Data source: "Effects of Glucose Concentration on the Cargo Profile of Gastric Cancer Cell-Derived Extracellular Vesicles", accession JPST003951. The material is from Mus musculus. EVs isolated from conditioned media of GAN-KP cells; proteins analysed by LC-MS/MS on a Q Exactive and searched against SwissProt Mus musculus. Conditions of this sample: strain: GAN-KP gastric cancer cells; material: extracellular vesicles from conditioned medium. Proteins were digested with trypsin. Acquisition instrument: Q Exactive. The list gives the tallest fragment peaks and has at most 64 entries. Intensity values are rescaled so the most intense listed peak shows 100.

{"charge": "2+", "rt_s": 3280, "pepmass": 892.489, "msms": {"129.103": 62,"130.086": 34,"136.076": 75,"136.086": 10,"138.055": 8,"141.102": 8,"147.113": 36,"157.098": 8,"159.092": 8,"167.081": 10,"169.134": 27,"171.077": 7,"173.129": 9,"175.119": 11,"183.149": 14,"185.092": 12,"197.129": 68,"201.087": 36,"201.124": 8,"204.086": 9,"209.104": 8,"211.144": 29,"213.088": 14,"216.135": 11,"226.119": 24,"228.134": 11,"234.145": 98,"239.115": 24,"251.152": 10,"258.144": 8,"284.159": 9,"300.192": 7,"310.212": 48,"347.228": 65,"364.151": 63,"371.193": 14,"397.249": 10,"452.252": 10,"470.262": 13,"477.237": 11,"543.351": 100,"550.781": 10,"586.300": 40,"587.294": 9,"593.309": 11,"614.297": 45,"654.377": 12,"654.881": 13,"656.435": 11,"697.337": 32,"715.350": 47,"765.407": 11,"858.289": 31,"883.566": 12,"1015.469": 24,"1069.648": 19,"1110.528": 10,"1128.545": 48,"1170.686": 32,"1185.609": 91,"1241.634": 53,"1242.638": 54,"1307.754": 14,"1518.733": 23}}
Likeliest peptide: AEYLHTWGGLLPVISK
P(correct): 99%
Calculated monoisotopic mass: 1782.9669 Da | Bond coverage: 12 of 15 | Organism: Mus musculus | Observed mass: 1782.963 Da | Order not fixed by the main ion series: A1-E2, P12-V13
What each peak is: 147.113 -> y1 | 234.145 -> y2 | 347.228 -> y3 | 543.351 -> y5 | 656.435 -> y6 | 883.566 -> y9 | 1069.648 -> y10 | 1170.686 -> y11 | 1307.754 -> y12 | 654.377 -> y12 2+ | 201.087 -> b2 | 364.151 -> b3 | 477.237 -> b4 | 614.297 -> b5 | 715.350 -> b6 | 1015.469 -> b9 | 1128.545 -> b10 | 1241.634 -> b11 | 129.103 -> y1-H2O | 130.086 -> y1-NH3 | 216.135 -> y2-H2O | 697.337 -> b6-H2O | 1110.528 -> b10-H2O | 586.300 -> a5 | 169.134 -> internal PV-CO | 173.129 -> internal IS-CO | 183.149 -> internal LP-CO | 197.129 -> internal PV | 201.124 -> internal IS | 211.144 -> internal LP | 228.134 -> internal GGL | 239.115 -> internal HT | 251.152 -> internal LH | 300.192 -> internal VIS | 310.212 -> internal LPV | 397.249 -> internal PVIS | 136.076 -> immonium Y | 159.092 -> immonium W | 654.881 -> y12 2+ M+1 | 1242.638 -> b11 M+1